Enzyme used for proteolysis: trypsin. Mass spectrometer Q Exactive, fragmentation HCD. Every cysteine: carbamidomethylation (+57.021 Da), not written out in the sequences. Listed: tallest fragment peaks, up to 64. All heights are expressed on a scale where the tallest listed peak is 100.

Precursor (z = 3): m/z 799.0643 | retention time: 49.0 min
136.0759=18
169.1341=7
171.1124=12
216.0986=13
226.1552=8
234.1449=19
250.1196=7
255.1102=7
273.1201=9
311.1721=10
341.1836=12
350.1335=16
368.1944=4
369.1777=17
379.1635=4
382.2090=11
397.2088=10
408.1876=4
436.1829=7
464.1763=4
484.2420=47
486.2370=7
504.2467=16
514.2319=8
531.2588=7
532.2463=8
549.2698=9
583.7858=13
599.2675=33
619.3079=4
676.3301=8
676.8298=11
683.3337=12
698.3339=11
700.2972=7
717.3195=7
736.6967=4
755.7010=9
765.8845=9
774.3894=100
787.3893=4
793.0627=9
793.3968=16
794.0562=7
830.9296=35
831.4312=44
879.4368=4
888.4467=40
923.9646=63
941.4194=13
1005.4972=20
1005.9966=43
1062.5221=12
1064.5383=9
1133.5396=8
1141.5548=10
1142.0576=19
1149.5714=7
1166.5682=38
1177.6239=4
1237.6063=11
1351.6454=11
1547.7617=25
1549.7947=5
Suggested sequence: IGTNYADLPVNAPKNEVN[+0.9840]SYSK, very high
Modifications: deamidation on N18
Calculated monoisotopic mass: 2394.1703 Da
Matched intensity: 87%
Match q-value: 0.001
Ion assignments:
ion	m/z
imm Y	136.0759
b2	171.1124
internal TN	216.0986
internal PK	226.1552
y2	234.1449
internal GTN-18	255.1102
internal GTN	273.1201
internal PVN	311.1721
internal YAD	350.1335
b4-18	368.1944
b4-17	369.1777
internal TNY	379.1635
internal PVNA	382.2090
y3	397.2088
internal GTNY	436.1829
internal NYAD	464.1763
y4	484.2420
b5-18	531.2588
b5-17	532.2463
b5	549.2698
y10(2+)	583.7858
y5	599.2675
y11(2+)	619.3079
y12(2+)	676.3301
y12(2+)+i	676.8298
internal PKNEVN[+0.9840]	683.3337
y6	698.3339
b7-18	717.3195
y14-17(2+)	765.8845
y14(2+)	774.3894
prec-18(3+)	793.0627
prec-17(3+)	793.3968
y15(2+)	830.9296
y15(2+)+i	831.4312
y16-18(2+)	879.4368
y16(2+)	888.4467
y17(2+)	923.9646
y8	941.4194
y18(2+)	1005.4972
y18(2+)+i	1005.9966
y19(2+)	1062.5221
y21(2+)	1141.5548
y21(2+)+i	1142.0576
y10	1166.5682
y11	1237.6063
y12	1351.6454
y14	1547.7617